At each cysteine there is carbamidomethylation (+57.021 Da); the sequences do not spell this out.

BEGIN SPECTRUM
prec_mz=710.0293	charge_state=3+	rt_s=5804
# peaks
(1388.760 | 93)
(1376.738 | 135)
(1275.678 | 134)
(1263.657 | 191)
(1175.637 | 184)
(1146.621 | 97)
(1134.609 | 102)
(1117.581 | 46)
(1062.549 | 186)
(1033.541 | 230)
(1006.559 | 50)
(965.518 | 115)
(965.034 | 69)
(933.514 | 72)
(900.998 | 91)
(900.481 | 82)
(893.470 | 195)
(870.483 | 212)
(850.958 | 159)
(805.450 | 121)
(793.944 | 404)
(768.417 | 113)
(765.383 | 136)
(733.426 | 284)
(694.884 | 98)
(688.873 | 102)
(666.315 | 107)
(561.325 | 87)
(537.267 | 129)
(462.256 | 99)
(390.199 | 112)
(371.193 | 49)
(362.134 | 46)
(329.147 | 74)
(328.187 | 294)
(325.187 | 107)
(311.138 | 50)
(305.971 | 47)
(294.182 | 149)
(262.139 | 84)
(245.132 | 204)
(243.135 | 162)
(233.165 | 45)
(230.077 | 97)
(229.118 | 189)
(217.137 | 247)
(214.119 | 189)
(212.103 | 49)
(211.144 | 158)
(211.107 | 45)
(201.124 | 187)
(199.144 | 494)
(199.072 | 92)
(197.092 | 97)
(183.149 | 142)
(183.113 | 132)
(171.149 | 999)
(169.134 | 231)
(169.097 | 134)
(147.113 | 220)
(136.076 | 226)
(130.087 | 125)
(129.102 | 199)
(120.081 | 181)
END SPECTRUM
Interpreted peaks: y1 +K 147.113, y2 +F 294.182, y3(2+) +A 183.113, y7 733.426, y8 +H 870.483, y9 +Y 1033.541, y11 +EL 1275.678, y12 +L 1388.760, y12(2+) 694.884, y13(2+) +F 768.417, y15(2+) +TY 900.481, b2 +VN 214.119, b3 +D 329.147, y1-H2O 129.102, y1-NH3 130.087, b2-NH3 197.092, b3-H2O 311.138, immonium F 120.081, immonium Y 136.076
Likeliest peptide: VNDTYFLELYHGPTLAFK, firm
Formula: C102H146N22O28
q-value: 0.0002
Organism: Clostridioides difficile

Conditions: The sample was sourced from Clostridioides difficile 630. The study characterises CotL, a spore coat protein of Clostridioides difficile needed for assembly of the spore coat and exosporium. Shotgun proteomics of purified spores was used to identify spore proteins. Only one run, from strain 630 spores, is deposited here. Sample conditions: strain: 630; material: spores; extract: total spore proteins, urea 8 M. Enzymatic digestion was performed using trypsin. Spectra were acquired by HCD fragmentation; the instrument was Q Exactive HF.